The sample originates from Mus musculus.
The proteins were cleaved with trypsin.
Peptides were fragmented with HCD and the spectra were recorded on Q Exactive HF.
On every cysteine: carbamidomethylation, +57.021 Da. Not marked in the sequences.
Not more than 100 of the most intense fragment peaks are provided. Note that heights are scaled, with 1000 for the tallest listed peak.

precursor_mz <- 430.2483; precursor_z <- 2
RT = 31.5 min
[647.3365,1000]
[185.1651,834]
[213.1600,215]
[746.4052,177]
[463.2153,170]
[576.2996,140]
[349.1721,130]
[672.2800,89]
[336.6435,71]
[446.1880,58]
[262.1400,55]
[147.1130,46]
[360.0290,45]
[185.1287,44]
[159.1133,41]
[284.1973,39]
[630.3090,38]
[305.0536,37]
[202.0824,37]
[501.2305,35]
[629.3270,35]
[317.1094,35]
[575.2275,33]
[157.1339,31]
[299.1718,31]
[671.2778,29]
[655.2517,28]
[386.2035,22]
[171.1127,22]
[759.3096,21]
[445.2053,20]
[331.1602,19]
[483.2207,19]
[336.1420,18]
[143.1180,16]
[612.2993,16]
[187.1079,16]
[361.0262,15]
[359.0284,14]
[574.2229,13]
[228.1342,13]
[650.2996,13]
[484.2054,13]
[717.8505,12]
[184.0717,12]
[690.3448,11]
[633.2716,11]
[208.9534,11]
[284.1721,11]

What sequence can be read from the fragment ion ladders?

Precursor record: m/z 430.2483 | charge 2+ | neutral mass 858.482 Da.

y series (read from the C-terminus; start 19.018, water plus a proton):
y1 147.1130: +128.0952 = K
y2 262.1400: +115.0270 = D
y3 349.1721: +87.0321 = S
y4 463.2153: +114.0432 = N
y5 576.2996: +113.0843 = L/I
y6 647.3365: +71.0369 = A
y7 746.4052: +99.0687 = V
Beyond the last y ion, up to the whole peptide (MH+): 113.08 = L/I

Stepping through the b ions from the N-terminus, beginning from a proton (1.007):
b2 213.1600: +212.1527 = tentatively L/I + V, order unknown
b3 284.1973: +71.0373 = A

Sequence matched: LVALNSDK (theoretical mass 858.481 Da). The steps do not tell L from I, so the letters chosen there are not shown by the ladders.

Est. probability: 99%
Peak assignments: 147.1130: y1 +K, 262.1400: y2 +D, 349.1721: y3 +S, 463.2153: y4 +N, 576.2996: y5 +L, 647.3365: y6 +A, 746.4052: y7 +V, 213.1600: b2 +LV, 284.1973: b3 +A, 331.1602: y3-H2O, 445.2053: y4-H2O, 446.1880: y4-NH3, 629.3270: y6-H2O, 630.3090: y6-NH3, 185.1651: a2, 143.1180: int. VA-CO, 157.1339: int. AL-CO, 171.1127: int. VA, 184.0717: int. NS-H2O, 185.1287: int. AL, 202.0824: int. NS, 228.1342: int. LN, 299.1718: int. ALN, 317.1094: int. NSD, 386.2035: int. ALNS